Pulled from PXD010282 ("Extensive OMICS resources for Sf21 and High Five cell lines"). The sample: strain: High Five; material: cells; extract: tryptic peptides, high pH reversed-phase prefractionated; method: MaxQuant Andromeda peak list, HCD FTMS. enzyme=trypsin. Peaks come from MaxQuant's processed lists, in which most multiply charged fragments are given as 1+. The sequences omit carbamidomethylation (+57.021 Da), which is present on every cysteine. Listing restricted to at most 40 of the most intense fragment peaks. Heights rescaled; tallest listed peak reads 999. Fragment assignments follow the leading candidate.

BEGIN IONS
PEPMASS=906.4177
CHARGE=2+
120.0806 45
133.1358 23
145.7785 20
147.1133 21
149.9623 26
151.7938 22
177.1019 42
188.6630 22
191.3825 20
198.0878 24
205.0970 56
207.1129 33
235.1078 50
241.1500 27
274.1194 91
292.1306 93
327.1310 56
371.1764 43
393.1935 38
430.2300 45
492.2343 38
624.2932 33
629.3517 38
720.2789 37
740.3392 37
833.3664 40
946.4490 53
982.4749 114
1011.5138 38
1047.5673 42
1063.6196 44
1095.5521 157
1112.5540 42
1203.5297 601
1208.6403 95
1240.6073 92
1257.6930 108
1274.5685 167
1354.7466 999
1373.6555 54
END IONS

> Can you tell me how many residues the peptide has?
16 residues in total.

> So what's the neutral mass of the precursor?
It is 1810.821 Da, since (m/z − 1.00728) × 2 gives that value.

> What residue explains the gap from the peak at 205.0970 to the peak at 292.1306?
The peaks are 87.0336 apart, matching serine (S) with residue mass 87.0320.

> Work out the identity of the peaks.
120.0806 is immonium F | 147.1133 is y1 | 177.1019 is a2 | 205.0970 is b2 | 274.1194 is b3-H2O | 292.1306 is b3 | 371.1764 is int. PCL | 720.2789 is y6 | 833.3664 is y7 | 946.4490 is y8 | 1203.5297 is y10 | 1274.5685 is y11 | 1373.6555 is y12

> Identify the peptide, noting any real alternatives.
* GFSFVAPCLLNDDDNK 99%

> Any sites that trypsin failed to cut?
Zero missed sites.

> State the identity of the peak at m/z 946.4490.
The m/z 946.4490 peak is y8, meaning the last 8 residues (LLNDDDNK), charge 1+.

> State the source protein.
Ribosomal protein S6 kinase (LOC113497899, A0A7E5VZH6, Trichoplusia ni), residues 444 to 459.

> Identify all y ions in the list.
y1, y6, y7, y8, y10, y11 and y12.